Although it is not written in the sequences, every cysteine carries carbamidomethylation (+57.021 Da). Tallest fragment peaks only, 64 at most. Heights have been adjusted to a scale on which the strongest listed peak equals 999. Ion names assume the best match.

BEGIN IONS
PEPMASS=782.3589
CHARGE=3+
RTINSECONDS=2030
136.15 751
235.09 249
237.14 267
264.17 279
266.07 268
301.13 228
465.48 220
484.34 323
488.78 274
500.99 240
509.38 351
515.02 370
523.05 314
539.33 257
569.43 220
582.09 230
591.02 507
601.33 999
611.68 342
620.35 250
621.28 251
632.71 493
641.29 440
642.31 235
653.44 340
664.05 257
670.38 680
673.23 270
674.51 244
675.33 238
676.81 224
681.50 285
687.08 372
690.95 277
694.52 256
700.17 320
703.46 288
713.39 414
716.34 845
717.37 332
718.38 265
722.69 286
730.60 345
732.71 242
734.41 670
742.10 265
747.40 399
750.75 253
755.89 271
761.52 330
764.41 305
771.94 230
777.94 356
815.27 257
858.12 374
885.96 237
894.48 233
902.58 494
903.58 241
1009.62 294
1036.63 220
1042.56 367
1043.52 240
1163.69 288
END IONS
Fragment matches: 601.33 [y6], 301.13 [y6++], 716.34 [y7 +D], 902.58 [y9 +SV], 713.39 [y13++], 742.10 [y14++ +G], 722.69 [b12++], 235.09 [a2], 815.27 [y8 or b14++], 136.15 [imm. Y], 717.37 [y7 isotope], 903.58 [y9 isotope]
Peptide: VYSNQRDGQMTYSVDGTGPNR
Confidence in the match: fairly confident, 90%
Calculated monoisotopic mass: 2344.0502 Da
Bonds covered: 5 of 20
Neutral mass: 2344.055 Da
Residues the ladder does not order: V1-D7, Q9-Y12, S13-V14, G16-R21

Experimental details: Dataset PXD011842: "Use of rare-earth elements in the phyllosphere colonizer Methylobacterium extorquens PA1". Species: Methylorubrum extorquens PA1. The protein sample was treated with trypsin for digestion. MS/MS on Orbitrap Fusion, fragmentation by HCD. MS2 resolution: low (0.5 m/z tolerance).